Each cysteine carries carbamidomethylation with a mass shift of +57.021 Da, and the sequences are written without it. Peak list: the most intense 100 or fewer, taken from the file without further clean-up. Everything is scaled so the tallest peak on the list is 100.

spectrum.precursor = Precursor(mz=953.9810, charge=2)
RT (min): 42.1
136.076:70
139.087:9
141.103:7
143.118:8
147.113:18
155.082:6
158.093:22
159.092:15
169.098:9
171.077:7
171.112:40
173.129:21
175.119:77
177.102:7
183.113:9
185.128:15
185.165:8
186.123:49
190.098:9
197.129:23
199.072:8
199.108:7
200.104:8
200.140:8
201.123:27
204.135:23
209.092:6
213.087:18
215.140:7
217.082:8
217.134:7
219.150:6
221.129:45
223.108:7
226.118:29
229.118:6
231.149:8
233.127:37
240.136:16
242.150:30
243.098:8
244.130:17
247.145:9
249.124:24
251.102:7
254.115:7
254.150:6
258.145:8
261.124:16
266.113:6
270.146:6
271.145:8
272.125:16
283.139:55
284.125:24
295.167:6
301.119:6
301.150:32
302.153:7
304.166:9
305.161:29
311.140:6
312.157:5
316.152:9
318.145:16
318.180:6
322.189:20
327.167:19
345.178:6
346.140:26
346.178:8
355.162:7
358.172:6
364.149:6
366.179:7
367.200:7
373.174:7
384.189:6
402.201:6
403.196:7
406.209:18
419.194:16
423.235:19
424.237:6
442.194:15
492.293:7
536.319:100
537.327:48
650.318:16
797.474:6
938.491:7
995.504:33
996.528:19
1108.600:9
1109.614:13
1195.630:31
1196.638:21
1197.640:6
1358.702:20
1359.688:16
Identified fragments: y1 +R = 175.119; y2 +F = 322.189; y3 +T = 423.235; y4 +I = 536.319; y8 = 938.491; y10 +LG = 1108.600; y11 +S = 1195.630; y12 +Y = 1358.702; b2 +GK = 186.123; b3 +D = 301.150; b4 +T = 402.201; y1-NH3 = 158.093; y2-NH3 = 305.161; y3-NH3 = 406.209; b2-NH3 = 169.098; b3-H2O = 283.139; b3-NH3 = 284.125; b4-H2O = 384.189; internal-SLG-H2O = 240.136; internal-SLG = 258.145; internal-SLD = 316.152; internal-KDT-H2O = 327.167; internal-KDT = 345.178; internal-DTF-H2O = 346.140; internal-DTF = 364.149; imm(Y) = 136.076; b3 iso1 = 302.153; y3 iso1 = 424.237; y4 iso1 = 537.327; y11 iso1 = 1196.638; y11 iso2 = 1197.640
Interpretation: GKDTFYSLGSSLDITFR - 99%
Modified residues: none
Theoretical neutral mass: 1905.9472 Da
Precursor mass error: +0.1 ppm
Explained intensity: 47%
Taxon: Homo sapiens
Precursor neutral mass: 1905.947 Da

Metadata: Sample species: Homo sapiens. Experimental condition: material: urinary exosomes. The fragments were produced by HCD.